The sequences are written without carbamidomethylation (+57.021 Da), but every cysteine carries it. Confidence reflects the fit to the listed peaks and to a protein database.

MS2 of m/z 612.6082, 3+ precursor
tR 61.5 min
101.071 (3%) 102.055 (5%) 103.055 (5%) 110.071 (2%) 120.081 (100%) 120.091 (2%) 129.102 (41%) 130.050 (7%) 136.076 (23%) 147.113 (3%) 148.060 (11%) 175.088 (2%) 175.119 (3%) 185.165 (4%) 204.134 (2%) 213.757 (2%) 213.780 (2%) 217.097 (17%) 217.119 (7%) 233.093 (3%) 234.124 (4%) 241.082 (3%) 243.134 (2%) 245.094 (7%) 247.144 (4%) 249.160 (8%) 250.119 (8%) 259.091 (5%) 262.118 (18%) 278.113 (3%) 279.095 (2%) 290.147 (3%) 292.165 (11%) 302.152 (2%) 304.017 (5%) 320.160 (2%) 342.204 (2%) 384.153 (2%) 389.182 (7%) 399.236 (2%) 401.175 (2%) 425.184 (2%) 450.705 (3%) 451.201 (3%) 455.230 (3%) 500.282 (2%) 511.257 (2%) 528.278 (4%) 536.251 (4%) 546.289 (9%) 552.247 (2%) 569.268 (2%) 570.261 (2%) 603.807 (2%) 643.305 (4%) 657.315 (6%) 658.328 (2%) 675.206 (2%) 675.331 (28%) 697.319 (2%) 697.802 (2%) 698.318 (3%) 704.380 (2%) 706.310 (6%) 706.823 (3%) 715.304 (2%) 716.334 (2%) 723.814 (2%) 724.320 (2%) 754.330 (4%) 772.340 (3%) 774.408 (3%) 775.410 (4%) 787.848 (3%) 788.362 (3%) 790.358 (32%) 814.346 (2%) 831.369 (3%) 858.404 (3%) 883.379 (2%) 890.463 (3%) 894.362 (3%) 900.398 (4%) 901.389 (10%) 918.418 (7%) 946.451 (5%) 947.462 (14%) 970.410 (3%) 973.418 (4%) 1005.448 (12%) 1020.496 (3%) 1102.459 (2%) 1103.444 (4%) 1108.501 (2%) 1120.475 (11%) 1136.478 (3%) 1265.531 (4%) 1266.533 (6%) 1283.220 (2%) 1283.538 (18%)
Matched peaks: 148.06 y1+, 546.29 y4+, 675.33 y5+, 790.36 y6+, 918.42 y7+, 1005.45 y8+, 1120.48 y9+, 1283.54 y10+, 787.85 y12++, 262.12 b2+, 425.18 b3+, 716.33 b5+, 831.37 b6+, 723.81 b11++, 130.05 y1-H2O+, 259.09 y2-H2O+, 528.28 y4-H2O+, 657.32 y5-H2O+, 772.34 y6-H2O+, 451.20 y7-NH3++, 1102.46 y9-H2O+, 1103.44 y9-NH3+, 1265.53 y10-H2O+, 697.32 y11-H2O++, 697.80 y11-NH3++, 245.09 b2-NH3+, 536.25 b4-NH3+, 814.35 b6-NH3+, 715.30 b11-NH3++, 234.12 a2+, 243.13 internal-LE, 250.12 internal-NY-CO, 278.11 internal-NY, 279.10 internal-YD, 292.17 internal-YK, 399.24 internal-ERL, 401.18 internal-DER, 455.23 internal-YKY, 569.27 internal-NYKY, 101.07 immonium Q, 102.06 immonium E, 120.08 immonium F, 136.08 immonium Y, 724.32 b11++ iso1
Interpretation: FNYKYDSQDERLEE [high, 99%]
Molecular formula: C80H114N20O30 | Mass error: +1.0 ppm | Explained intensity: 61% | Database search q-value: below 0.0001

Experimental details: Taxon: Helicobacter cinaedi CCUG 18818 = ATCC BAA-847. Sample conditions: strain: ATCC BAA-847. Protease for the digest: trypsin. Instrument for these spectra: Q Exactive HF.